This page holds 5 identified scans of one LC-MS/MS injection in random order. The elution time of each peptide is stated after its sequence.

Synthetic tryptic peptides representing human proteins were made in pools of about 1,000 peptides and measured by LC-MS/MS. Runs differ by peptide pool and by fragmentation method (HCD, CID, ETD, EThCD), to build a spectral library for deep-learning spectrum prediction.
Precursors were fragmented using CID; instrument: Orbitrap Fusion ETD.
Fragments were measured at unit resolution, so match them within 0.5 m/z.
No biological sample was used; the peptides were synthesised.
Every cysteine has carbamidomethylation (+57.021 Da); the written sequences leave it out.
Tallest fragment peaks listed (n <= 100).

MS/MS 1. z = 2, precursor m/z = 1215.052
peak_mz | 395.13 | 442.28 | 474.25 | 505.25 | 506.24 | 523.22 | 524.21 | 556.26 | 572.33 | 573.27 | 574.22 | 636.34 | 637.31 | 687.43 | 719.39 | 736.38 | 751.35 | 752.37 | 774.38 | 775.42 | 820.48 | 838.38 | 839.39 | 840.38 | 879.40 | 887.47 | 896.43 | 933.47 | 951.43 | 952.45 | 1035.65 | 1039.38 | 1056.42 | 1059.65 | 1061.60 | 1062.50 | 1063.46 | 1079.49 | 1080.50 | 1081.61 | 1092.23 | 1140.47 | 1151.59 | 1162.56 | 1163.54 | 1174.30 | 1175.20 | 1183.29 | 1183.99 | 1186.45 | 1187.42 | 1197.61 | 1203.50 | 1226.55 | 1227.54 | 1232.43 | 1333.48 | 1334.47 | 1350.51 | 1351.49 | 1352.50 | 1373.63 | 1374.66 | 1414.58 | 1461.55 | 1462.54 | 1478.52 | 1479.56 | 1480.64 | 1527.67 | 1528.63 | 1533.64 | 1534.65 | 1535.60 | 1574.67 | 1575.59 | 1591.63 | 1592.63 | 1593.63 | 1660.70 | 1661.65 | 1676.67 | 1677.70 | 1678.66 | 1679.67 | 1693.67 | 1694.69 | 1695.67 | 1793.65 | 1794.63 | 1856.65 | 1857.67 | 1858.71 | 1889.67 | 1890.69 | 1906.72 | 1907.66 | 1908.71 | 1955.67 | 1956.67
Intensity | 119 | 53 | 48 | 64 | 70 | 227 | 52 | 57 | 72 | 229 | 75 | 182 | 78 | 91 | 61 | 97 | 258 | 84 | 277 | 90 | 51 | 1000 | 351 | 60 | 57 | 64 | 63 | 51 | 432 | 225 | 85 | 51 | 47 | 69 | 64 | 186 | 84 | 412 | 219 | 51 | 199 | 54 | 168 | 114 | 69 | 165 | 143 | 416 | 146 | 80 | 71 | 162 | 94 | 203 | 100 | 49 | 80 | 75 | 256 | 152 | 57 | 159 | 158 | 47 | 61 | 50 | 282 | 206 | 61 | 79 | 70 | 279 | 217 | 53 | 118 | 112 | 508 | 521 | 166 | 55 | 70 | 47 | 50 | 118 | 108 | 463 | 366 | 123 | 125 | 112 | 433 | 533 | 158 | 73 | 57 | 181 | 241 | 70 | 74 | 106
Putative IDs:
1. M[+15.9949]VLNVYCCFFQISDIQTM[+15.9949]K (99%)
Ions assigned: {"y7": 838.38, "y14 M+1": 1857.67, "b12 M+1": 1592.63, "b12": 1591.63, "y13": 1693.67, "y14": 1856.65, "y8": 951.43, "y9": 1079.49, "y13 M+1": 1694.69, "y7 M+1": 839.39, "b11": 1478.52, "y12": 1533.64, "y6": 751.35, "b10": 1350.51, "b15 M+1": 1907.66, "b5": 573.27, "y4": 523.22, "y8 M+1": 952.45, "y9 M+1": 1080.50, "y12 M+1": 1534.65, "b11 M+1": 1479.56, "y10": 1226.55, "y17++": 1092.23, "y9-NH3": 1062.50, "y5": 636.34, "b15": 1906.72, "y11": 1373.63, "y11 M+1": 1374.66, "b10 M+1": 1351.49, "b14": 1793.65, "y3": 395.13, "b13": 1678.66, "b12-NH3": 1574.67, "b14 M+1": 1794.63, "b12-NH3 M+1": 1575.59, "b13 M+1": 1679.67, "y15 M+1": 1956.67, "y10 M+1": 1227.54, "b6": 736.38, "b9": 1203.50, "y11++": 687.43, "y16++": 1035.65, "y9-NH3 M+1": 1063.46, "y6 M+1": 752.37, "b9-NH3": 1186.45, "b10-NH3": 1333.48, "y5 M+1": 637.31, "b5 M+1": 574.22, "b10-NH3 M+1": 1334.47, "y15": 1955.67, "b9-NH3 M+1": 1187.42, "y4-NH3": 506.24, "b13-NH3": 1661.65, "y9-H2O": 1061.60, "y4-H2O": 505.25, "b7": 896.43, "b11-NH3": 1461.55, "b6-NH3": 719.39, "b5-NH3": 556.26, "b7-NH3": 879.40, "b13-H2O": 1660.70, "y4 M+1": 524.21, "y8-H2O": 933.47, "y7-H2O": 820.48, "b8-NH3": 1039.38, "y13-NH3 M+1": 1677.70, "b11-NH3 M+1": 1462.54, "b4": 474.25, "y13-NH3": 1676.67, "b8": 1056.42}
Elution time: 51.8 minutes

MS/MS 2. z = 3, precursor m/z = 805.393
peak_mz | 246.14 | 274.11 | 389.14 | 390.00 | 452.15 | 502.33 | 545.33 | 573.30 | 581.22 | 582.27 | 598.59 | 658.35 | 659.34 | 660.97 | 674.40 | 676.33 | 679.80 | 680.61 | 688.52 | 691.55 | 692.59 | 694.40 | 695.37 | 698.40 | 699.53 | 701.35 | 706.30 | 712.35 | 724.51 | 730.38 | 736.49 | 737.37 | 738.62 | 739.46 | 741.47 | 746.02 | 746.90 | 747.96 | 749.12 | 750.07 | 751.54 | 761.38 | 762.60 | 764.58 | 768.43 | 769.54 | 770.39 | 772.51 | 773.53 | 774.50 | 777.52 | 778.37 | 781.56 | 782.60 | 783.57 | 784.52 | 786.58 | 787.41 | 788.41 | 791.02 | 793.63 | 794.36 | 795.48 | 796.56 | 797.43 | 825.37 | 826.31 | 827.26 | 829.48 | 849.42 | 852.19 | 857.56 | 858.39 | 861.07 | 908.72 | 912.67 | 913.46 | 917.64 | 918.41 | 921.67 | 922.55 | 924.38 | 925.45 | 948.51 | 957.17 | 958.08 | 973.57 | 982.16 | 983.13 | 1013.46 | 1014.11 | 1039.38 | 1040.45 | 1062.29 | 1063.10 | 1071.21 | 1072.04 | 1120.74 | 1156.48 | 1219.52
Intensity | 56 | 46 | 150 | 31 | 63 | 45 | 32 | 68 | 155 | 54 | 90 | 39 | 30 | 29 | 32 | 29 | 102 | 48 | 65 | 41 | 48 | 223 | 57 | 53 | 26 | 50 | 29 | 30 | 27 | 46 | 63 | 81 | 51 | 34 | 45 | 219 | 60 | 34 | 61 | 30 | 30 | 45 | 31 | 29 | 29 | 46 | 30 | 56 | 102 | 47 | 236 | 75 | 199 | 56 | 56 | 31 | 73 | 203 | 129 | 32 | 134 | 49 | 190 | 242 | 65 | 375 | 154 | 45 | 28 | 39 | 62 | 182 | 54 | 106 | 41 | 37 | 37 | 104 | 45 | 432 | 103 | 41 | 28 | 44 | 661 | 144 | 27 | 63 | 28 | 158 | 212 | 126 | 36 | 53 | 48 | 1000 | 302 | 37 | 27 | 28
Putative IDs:
1. CLDLAQQNLYRDVMLENYR (99%)
Ions assigned: {"y17++": 1071.21, "y15++": 957.17, "y14++": 921.67, "y6": 825.37, "y5": 694.40, "b12++": 746.02, "b13++": 795.48, "y13++": 857.56, "y16++": 1013.46, "y4": 581.22, "y6 M+1": 826.31, "b3": 389.14, "y12++": 793.63, "y8": 1039.38, "b14++": 861.07, "b15++": 917.64, "y9++": 598.59, "b5": 573.30, "y3": 452.15, "y11++": 736.49, "y5 M+1": 695.37, "a2": 246.14, "y4 M+1": 582.27, "b6": 701.35, "b2": 274.11, "y7": 924.38, "y8 M+1": 1040.45, "b3 M+1": 390.00, "b10": 1219.52}
Elution time: 43.7 minutes

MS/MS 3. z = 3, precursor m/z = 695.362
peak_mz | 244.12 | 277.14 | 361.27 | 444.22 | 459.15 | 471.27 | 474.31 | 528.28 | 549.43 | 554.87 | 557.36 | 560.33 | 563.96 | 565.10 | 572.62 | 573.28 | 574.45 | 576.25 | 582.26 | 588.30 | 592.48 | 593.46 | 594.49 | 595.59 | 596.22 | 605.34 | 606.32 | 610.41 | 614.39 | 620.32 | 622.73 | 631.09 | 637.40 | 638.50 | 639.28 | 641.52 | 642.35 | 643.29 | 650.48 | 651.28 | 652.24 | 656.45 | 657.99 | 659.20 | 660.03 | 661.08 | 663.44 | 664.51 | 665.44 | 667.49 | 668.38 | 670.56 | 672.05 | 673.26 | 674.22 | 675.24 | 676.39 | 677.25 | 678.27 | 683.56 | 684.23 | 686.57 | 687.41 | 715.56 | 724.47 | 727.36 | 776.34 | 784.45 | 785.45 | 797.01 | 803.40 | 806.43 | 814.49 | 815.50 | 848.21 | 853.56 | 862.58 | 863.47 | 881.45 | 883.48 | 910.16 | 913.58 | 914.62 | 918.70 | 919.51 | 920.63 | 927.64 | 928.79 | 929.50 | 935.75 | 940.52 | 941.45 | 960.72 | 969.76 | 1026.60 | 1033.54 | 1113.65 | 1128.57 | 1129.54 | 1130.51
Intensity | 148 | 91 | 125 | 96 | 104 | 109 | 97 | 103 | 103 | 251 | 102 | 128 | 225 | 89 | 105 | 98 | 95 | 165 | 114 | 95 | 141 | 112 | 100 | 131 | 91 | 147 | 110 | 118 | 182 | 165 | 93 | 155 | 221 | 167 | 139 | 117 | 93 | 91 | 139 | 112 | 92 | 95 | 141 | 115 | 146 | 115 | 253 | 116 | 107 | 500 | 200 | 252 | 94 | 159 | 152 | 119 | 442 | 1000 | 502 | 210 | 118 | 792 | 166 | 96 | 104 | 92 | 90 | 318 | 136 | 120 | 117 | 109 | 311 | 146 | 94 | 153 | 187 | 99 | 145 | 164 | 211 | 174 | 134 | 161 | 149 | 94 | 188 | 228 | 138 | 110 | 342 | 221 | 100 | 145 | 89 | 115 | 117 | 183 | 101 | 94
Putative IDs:
1. ETSFIHAISSAGVM[+15.9949]YIITK (99%)
Ions assigned: {"y13-H2O++": 676.39, "y8": 940.52, "y6": 784.45, "y5": 637.40, "y8 M+1": 941.45, "y17++": 927.64, "b16++": 862.58, "y7": 883.48, "y6 M+1": 785.45, "b5-H2O": 560.33, "y3": 361.27, "b14++": 724.47, "y4": 474.31}
Elution time: 46.4 minutes

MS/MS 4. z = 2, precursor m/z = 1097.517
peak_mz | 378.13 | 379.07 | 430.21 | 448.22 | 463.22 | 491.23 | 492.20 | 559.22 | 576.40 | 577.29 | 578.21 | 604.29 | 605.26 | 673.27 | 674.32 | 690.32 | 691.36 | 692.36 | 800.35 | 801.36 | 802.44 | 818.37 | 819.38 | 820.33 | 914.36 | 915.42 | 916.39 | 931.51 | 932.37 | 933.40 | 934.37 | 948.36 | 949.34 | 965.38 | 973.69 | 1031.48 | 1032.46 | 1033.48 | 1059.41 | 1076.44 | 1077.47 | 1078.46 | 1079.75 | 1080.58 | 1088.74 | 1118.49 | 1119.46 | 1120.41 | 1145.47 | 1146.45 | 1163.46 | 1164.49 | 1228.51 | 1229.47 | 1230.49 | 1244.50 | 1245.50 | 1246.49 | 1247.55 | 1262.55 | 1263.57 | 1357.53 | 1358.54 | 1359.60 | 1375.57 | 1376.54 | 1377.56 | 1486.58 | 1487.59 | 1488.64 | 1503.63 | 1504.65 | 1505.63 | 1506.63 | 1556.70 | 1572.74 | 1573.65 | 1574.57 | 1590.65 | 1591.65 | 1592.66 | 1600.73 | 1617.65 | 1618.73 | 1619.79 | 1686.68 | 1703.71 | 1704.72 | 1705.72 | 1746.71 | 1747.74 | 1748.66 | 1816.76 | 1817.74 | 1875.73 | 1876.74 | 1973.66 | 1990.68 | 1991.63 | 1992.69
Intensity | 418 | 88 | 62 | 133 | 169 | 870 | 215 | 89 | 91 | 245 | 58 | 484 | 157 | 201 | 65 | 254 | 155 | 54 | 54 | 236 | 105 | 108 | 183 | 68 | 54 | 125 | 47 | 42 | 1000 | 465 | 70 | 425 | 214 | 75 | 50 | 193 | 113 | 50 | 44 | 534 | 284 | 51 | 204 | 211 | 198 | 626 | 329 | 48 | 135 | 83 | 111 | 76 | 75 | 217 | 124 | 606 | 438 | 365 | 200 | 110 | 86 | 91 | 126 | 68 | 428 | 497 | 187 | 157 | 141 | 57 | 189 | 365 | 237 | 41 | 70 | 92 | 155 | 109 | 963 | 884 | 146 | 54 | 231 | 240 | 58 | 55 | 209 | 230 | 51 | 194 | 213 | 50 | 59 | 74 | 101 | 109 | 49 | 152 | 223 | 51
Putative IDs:
1. [-17.0265]-QHELLSQEQSVNQLEEDGK (99%)
Ions assigned: {"y8": 932.37, "y14": 1590.65, "y14 M+1": 1591.65, "b4": 491.23, "y10": 1118.49, "b11-H2O": 1244.50, "b9": 1076.44, "b12": 1376.54, "b5": 604.29, "y8 M+1": 933.40, "b11-H2O M+1": 1245.50, "y12": 1375.57, "b8": 948.36, "b3": 378.13, "y11": 1246.49, "b13": 1504.65, "y10 M+1": 1119.46, "b9 M+1": 1077.47, "y6": 690.32, "y5": 577.29, "b14 M+1": 1618.73, "b13 M+1": 1505.63, "b7-H2O": 801.36, "b14": 1617.65, "y15 M+1": 1704.72, "y11-NH3": 1229.47, "b4 M+1": 492.20, "b8 M+1": 949.34, "b15 M+1": 1747.74, "y15": 1703.71, "b6-H2O or y6-NH3": 673.27, "y11 M+1": 1247.55, "precursor-H2O++": 1088.74, "b15": 1746.71, "y9": 1031.48, "y13": 1503.63, "b12 M+1": 1377.56, "b7": 819.38, "a4": 463.22, "b5 M+1": 605.26, "y13-NH3 or b13-H2O": 1486.58, "y14-NH3": 1573.65, "b10-H2O": 1145.47, "y4": 448.22, "b12-H2O or y12-NH3": 1358.54, "y8-NH3": 915.42, "y11-NH3 M+1": 1230.49, "y9 M+1": 1032.46, "b10": 1163.46, "b11": 1262.55, "b16 M+1": 1876.74, "y14-NH3 M+1": 1574.57, "y7": 818.37, "b7-H2O M+1": 802.44, "b16": 1875.73, "y14-H2O": 1572.74, "y12-H2O": 1357.53, "y5-H2O": 559.22, "b3 M+1": 379.07, "b11 M+1": 1263.57, "b10 M+1": 1164.49, "y11-H2O": 1228.51, "y16 M+1": 1817.74, "b7 M+1": 820.33, "y4-H2O": 430.21, "y16": 1816.76, "y5 M+1": 578.21, "y15-NH3": 1686.68, "b14-NH3": 1600.73, "y7-H2O": 800.35, "y8-H2O": 914.36, "y17++": 973.69, "y8-NH3 M+1": 916.39, "b9-NH3": 1059.41, "b8-NH3": 931.51}
Elution time: 34.0 minutes

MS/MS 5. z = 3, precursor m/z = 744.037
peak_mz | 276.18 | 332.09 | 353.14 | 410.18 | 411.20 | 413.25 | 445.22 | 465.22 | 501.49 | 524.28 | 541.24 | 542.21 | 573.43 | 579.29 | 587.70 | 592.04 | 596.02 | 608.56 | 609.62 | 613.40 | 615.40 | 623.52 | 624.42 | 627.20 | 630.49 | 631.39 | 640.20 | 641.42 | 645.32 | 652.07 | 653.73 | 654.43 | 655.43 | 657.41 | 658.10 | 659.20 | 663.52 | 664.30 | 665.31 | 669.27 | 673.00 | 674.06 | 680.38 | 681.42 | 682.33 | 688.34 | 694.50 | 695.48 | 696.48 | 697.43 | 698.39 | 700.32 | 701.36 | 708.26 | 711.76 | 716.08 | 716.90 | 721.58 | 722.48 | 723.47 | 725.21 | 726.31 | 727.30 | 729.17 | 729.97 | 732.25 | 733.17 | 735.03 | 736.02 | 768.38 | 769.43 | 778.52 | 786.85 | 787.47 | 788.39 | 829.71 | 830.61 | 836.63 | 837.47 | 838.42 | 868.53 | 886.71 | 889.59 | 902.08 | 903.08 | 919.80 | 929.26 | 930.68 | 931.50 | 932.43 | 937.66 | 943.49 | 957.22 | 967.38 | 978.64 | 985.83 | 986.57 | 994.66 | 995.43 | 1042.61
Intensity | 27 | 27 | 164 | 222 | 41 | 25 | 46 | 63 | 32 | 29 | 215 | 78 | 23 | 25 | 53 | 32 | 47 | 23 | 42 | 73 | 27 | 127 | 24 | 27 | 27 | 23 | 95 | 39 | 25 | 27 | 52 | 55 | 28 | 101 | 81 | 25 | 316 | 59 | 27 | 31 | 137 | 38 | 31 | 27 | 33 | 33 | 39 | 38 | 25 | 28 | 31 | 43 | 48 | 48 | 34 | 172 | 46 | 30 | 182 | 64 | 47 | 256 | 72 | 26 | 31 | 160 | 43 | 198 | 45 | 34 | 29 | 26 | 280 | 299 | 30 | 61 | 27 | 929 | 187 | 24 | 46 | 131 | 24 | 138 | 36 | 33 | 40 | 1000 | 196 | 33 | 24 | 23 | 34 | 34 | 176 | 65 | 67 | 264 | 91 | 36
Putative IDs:
1. ELQGMVEVVAENYHNIWAK (99%)
Ions assigned: {"y16++": 930.68, "y14++": 836.63, "y17+++": 663.52, "b7": 787.47, "y13++": 786.85, "y17++": 994.66, "b4-H2O or y10-H2O+++": 410.18, "b5-H2O": 541.24, "y12++": 722.48, "b3-H2O": 353.14, "b13++": 732.25, "y15++": 902.08, "y11++": 673.00, "b8": 886.71, "y10++": 623.52, "b5-H2O M+1": 542.21, "y6": 768.38, "b7 M+1": 788.39}
Elution time: 50.1 minutes